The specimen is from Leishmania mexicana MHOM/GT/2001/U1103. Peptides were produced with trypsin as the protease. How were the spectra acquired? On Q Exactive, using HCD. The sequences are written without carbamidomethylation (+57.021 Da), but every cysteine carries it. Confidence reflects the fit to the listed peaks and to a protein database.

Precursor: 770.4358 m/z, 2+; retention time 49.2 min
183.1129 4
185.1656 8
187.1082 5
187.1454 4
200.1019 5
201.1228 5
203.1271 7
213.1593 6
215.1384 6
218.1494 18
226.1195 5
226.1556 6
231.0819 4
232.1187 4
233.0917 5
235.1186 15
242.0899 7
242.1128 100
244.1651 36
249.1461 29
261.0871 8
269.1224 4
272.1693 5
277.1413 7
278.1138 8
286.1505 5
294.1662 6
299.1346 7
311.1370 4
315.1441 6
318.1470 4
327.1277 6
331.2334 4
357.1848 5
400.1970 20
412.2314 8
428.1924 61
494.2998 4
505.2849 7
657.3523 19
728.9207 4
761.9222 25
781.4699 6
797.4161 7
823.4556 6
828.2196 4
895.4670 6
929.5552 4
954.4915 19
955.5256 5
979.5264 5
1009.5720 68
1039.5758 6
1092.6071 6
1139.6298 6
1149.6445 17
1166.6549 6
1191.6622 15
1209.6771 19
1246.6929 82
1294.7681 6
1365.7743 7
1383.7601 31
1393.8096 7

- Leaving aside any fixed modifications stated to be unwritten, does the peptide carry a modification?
  Negative.

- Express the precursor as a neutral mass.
  That works out to 1538.857 Da: (m/z − 1.00728) × 2.

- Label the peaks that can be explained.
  {"929.5552": "y8", "1092.6071": "y9 +Y", "1149.6445": "y10 +G", "1246.6929": "y11 +P", "1383.7601": "y12 +H", "294.1662": "b2 +RH", "823.4556": "b7", "412.2314": "b7 2+", "954.4915": "b8 +M", "1166.6549": "b10 +LV", "286.1505": "y2-NH3", "357.1848": "y3-NH3", "277.1413": "b2-NH3", "761.9222": "prec-NH3 2+"}

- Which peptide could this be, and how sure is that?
  RHPGYLVMLVAQR (99%)

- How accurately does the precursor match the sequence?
  The m/z calculates to 770.4325, so the error is +4.3 ppm.

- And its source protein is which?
  40S ribosomal protein S7 (LMXM_01_0410, E9AJC9), residues 88 to 100.

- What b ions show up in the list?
  b2, b7, b8 and b10.